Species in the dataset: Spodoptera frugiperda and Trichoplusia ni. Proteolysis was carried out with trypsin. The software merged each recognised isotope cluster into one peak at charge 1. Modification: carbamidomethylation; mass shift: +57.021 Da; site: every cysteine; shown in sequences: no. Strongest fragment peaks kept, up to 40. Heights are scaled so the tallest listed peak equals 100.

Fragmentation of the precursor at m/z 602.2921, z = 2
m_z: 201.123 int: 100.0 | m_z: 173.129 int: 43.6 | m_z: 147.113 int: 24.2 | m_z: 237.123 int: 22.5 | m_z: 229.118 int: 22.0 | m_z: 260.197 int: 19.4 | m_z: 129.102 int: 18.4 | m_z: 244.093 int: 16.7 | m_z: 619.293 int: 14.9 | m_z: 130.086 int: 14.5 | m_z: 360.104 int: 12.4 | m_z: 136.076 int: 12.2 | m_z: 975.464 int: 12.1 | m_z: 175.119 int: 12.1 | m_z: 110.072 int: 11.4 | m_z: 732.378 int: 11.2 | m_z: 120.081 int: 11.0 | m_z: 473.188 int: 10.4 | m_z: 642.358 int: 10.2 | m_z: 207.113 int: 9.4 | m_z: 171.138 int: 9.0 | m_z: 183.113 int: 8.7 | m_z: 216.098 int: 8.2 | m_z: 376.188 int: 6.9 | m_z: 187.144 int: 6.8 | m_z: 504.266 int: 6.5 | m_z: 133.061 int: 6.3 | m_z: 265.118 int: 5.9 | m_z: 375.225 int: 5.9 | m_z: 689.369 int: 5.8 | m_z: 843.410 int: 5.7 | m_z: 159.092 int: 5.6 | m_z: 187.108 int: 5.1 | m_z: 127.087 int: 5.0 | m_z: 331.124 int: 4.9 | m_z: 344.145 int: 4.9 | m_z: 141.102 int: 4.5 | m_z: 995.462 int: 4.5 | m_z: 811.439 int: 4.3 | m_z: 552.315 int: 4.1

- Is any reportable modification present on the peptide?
  No modification to report.

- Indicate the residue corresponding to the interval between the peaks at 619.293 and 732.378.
  Difference 113.085, in line with leucine or isoleucine (L/I) (residue mass 113.084).

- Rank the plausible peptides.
  DLDQIDEDIK (confident, 99%)

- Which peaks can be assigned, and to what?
  y1: 147.113
y2: 260.197
y3: 375.225
y4: 504.266
y5: 619.293
y6: 732.378
y8: 975.464
b2: 229.118
b3: 344.145
y1-H2O: 129.102
y1-NH3: 130.086
y7-NH3: 843.410
a2: 201.123
internal DQ-CO: 216.098
internal DQ: 244.093
internal DED: 360.104
internal IDED: 473.188

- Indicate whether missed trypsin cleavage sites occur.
  Count: 0.